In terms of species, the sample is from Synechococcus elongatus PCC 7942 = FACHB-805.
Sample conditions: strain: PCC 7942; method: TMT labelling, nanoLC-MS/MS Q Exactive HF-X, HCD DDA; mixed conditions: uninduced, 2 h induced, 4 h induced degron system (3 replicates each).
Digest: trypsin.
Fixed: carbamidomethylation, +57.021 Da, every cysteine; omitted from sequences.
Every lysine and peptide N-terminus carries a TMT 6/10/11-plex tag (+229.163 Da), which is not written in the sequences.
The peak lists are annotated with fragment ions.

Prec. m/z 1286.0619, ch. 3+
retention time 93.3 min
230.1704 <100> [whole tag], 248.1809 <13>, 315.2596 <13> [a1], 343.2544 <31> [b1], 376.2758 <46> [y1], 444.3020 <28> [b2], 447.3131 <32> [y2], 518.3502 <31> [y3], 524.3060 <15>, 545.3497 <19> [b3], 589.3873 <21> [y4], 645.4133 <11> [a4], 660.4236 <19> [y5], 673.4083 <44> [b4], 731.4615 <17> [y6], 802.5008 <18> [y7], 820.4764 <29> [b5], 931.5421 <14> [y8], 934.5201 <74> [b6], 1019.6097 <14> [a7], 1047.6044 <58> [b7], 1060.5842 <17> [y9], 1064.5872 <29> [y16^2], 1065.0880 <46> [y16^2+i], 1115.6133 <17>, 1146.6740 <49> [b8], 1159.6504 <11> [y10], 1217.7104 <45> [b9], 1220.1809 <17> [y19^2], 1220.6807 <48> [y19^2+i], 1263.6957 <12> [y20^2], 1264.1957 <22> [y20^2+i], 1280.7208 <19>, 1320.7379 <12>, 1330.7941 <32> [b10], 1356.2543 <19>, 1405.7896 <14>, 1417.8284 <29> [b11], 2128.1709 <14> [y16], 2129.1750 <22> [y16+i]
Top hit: LTTQFNIVALSPLTPEEQKQVEEAAAAAAK (high)
Modifications: only the fixed ones
Calculated monoisotopic mass: 3855.1602 Da
Mass error: +1.0 ppm
Intensity explained: 90%
Bond coverage: 22 of 29
Precursor neutral mass: 3855.164 Da